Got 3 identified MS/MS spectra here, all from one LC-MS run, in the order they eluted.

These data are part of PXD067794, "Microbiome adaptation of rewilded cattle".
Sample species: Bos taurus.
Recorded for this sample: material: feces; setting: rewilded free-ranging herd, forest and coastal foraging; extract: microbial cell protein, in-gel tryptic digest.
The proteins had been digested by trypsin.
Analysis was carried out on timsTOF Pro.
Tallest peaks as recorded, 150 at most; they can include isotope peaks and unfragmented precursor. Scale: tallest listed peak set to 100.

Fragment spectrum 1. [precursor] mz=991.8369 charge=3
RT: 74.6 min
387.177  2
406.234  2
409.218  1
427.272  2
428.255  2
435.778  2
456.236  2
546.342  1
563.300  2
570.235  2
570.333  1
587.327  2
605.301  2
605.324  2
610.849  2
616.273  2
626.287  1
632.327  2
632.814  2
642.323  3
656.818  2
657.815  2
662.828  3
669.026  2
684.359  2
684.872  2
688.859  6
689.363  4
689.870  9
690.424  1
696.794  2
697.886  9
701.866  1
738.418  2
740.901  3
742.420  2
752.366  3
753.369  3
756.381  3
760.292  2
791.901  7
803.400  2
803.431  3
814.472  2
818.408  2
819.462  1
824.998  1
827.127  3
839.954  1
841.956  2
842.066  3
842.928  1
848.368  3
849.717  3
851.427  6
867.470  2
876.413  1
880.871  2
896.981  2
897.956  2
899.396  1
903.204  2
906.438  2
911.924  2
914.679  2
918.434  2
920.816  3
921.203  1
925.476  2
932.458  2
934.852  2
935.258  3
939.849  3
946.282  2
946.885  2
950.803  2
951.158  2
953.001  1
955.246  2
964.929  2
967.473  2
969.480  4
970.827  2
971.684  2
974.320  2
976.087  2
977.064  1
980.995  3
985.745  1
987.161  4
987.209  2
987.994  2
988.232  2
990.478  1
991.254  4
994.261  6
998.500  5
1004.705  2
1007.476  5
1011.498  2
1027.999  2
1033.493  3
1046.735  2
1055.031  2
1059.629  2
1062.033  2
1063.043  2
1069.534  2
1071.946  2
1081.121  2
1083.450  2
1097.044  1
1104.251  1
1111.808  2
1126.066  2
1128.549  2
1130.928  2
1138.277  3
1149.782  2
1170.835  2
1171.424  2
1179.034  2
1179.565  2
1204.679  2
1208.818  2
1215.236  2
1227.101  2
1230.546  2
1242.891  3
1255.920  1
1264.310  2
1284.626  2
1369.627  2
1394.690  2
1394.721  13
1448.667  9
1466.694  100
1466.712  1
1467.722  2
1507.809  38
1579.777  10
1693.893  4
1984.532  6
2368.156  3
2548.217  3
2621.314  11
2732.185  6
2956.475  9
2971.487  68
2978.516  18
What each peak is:
m/z 1466.694: y14
m/z 1507.809: b13
m/z 1394.721: b12
m/z 1579.777: y15
m/z 1448.667: y14-H2O
m/z 851.427: y8
m/z 688.859: b12-H2O++
m/z 998.500: y9
m/z 689.363: b12-H2O++ M+1
m/z 752.366: y7
m/z 1284.626: b23++
m/z 616.273: PGQDAF internal
m/z 632.327: b11-H2O++
m/z 605.324: y6
m/z 406.234: y4
m/z 656.818: y12++
m/z 1062.033: b19++
m/z 818.408: b7
m/z 632.814: b11-NH3++
m/z 1369.627: y13
m/z 1069.534: y10
m/z 953.001: b17++
Putative peptide: AEILFDESKFTLLPGQDAFVM(ox)AQTGTK (90%)
Mods: oxidation on M21 | Error: +1.6 ppm | Share of listed intensity explained: 36% | Organism: Bos taurus

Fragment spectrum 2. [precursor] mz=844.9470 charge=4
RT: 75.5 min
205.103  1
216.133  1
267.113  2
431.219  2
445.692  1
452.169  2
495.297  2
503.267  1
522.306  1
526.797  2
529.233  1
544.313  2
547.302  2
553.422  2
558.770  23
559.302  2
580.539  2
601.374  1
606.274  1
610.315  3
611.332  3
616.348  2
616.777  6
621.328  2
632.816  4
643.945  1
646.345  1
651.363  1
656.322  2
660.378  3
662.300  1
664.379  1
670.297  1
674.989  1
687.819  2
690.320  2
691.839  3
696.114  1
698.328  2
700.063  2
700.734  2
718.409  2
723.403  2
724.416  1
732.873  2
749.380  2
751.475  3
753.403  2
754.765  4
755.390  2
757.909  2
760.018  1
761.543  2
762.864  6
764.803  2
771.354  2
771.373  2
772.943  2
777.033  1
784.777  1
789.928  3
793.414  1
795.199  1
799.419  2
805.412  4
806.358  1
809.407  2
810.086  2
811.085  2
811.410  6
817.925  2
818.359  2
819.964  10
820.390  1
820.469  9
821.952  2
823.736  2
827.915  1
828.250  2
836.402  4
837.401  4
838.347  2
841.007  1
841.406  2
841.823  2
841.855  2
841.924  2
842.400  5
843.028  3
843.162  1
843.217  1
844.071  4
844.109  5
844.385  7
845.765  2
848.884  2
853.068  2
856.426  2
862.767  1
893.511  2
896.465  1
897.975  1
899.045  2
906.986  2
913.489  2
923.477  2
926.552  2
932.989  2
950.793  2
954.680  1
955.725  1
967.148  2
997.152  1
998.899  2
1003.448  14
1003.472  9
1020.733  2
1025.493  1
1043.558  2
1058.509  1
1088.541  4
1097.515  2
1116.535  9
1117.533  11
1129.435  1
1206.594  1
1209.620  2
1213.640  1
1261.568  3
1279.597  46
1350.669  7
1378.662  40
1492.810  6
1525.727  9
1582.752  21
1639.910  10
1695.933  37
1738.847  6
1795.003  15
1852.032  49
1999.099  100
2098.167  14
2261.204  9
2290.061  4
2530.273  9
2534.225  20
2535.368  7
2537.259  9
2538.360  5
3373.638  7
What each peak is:
m/z 1999.099: y19
m/z 1852.032: y18
m/z 1279.597: b10
m/z 1378.662: b11
m/z 1695.933: y16
m/z 558.770: b9++
m/z 1582.752: b13
m/z 1795.003: y17
m/z 1003.448: b8
m/z 2098.167: y20
m/z 1117.533: b9 M+1
m/z 819.964: y15++
m/z 1525.727: b12
m/z 1116.535: b9
m/z 2261.204: y21
m/z 820.469: y15++ M+1
m/z 1350.669: a11
m/z 1738.847: b15
m/z 1088.541: a9
m/z 700.063: y20+++
m/z 841.406: b14++
m/z 544.313: y10++
m/z 216.133: SK internal
Putative peptide: NPREDYLDIYVFGVGPLVNQENINALASKK (90%)
Mods: none | Error: +3.7 ppm | Share of listed intensity explained: 58% | Organism: Bos taurus

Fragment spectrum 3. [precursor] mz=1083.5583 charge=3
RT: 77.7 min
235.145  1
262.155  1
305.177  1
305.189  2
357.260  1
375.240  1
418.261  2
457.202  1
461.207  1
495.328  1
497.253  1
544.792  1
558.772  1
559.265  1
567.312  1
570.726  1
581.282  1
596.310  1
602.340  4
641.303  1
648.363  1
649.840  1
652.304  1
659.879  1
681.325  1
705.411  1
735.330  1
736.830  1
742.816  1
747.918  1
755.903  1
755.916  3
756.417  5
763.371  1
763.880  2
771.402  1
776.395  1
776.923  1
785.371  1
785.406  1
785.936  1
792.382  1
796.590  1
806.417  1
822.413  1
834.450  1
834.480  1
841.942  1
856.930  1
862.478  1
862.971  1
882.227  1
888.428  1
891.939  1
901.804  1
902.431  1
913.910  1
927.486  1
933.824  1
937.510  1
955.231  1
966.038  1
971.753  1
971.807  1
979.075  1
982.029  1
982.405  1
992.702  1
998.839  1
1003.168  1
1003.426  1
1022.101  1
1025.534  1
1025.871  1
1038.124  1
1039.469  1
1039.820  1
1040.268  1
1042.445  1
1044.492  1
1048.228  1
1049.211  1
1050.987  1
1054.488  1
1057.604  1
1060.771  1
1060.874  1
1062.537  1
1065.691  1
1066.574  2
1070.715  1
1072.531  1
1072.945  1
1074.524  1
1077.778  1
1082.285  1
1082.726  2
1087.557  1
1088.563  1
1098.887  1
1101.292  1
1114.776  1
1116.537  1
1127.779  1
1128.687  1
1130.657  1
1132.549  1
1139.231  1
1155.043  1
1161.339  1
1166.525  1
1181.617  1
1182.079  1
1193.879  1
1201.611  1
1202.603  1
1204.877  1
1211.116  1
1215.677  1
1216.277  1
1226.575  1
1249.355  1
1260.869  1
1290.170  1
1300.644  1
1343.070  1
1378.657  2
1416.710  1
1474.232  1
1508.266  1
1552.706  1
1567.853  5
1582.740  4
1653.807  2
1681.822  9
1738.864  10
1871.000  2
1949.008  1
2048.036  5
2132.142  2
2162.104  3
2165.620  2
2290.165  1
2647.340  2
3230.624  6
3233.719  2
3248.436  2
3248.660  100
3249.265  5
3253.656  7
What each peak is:
m/z 3248.660: precursor
m/z 1738.864: b15
m/z 1681.822: b14
m/z 1567.853: y15
m/z 756.417: y14++ M+1
m/z 2048.036: b18
m/z 1582.740: b13
m/z 755.916: y14++
m/z 2162.104: b19
m/z 1871.000: y18
m/z 1378.657: b11
m/z 418.261: y4
m/z 1201.611: y11
m/z 1949.008: b17
m/z 1508.266: b27++
m/z 2290.165: b20
m/z 497.253: b4
m/z 1088.563: y10 M+1
m/z 862.478: y17++
m/z 1087.557: y10
m/z 1072.531: b19-H2O++
m/z 305.177: y3
m/z 888.428: b7
m/z 1116.537: b9
m/z 681.325: b11-NH3++
m/z 927.486: y18-NH3++
m/z 763.371: b12++
m/z 558.772: b9++
Putative peptide: NPREDYLDIYVFGVGPLVNQENINALASK (90%)
Mods: none | Error: +0.5 ppm | Share of listed intensity explained: 60% | Organism: Bos taurus